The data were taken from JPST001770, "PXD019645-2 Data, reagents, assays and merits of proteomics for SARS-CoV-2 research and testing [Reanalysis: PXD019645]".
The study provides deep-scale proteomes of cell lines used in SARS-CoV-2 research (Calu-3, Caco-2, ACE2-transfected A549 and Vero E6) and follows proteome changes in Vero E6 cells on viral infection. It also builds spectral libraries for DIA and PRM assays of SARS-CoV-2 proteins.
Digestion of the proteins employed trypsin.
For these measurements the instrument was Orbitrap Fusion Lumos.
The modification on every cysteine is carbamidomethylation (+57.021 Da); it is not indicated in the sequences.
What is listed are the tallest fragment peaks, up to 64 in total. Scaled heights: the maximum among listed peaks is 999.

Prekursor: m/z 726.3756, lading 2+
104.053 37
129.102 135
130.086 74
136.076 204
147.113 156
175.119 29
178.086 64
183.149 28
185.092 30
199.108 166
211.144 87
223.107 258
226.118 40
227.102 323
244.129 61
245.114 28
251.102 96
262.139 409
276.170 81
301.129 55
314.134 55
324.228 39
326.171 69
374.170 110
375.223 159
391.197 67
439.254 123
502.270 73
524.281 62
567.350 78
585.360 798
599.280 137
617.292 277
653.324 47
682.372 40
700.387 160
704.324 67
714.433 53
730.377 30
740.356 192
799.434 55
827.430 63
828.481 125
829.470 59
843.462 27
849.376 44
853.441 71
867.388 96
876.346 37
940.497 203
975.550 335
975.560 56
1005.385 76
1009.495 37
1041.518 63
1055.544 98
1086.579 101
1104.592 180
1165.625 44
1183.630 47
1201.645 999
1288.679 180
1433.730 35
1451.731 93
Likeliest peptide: YSPEFKDPLIDK, probability 99%
Modifications: none; Precursor error: +1.5 ppm; Bonds covered: 10 of 11; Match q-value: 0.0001; Order not fixed by the main ion series: P8-L9
Marked peaks:
104.053 37 "n/a"
129.102 135 "y1-H2O"
130.086 74 "y1-NH3"
136.076 204 "imm(Y)"
147.113 156 "y1"
175.119 29 "n/a"
178.086 64 "n/a"
183.149 28 "int PL-CO"
185.092 30 "int SP"
199.108 166 "int PE-CO"
211.144 87 "int PL"
223.107 258 "a2"
226.118 40 "n/a"
227.102 323 "int PE"
244.129 61 "y2-H2O"
245.114 28 "y2-NH3"
251.102 96 "b2"
262.139 409 "y2"
276.170 81 "int FK"
301.129 55 "n/a"
314.134 55 "int SPE"
324.228 39 "int PLI"
326.171 69 "int DPL"
374.170 110 "int PEF"
375.223 159 "y3"
391.197 67 "int FKD"
439.254 123 "int DPLI"
502.270 73 "n/a"
524.281 62 "n/a"
567.350 78 "y5-H2O"
585.360 798 "y5"
599.280 137 "n/a"
617.292 277 "int PEFKD"
653.324 47 "b11++"
682.372 40 "y6-H2O"
700.387 160 "y6"
704.324 67 "n/a"
714.433 53 "n/a"
730.377 30 "n/a"
740.356 192 "n/a"
799.434 55 "n/a"
827.430 63 "n/a"
828.481 125 "y7"
829.470 59 "n/a"
843.462 27 "n/a"
849.376 44 "b7-H2O"
853.441 71 "n/a"
867.388 96 "b7"
876.346 37 "n/a"
940.497 203 "n/a"
975.550 335 "y8"
975.560 56 "n/a"
1005.385 76 "n/a"
1009.495 37 "n/a"
1041.518 63 "n/a"
1055.544 98 "n/a"
1086.579 101 "y9-H2O"
1104.592 180 "y9"
1165.625 44 "n/a"
1183.630 47 "y10-H2O"
1201.645 999 "y10"
1288.679 180 "y11"
1433.730 35 "n/a"
1451.731 93 "p"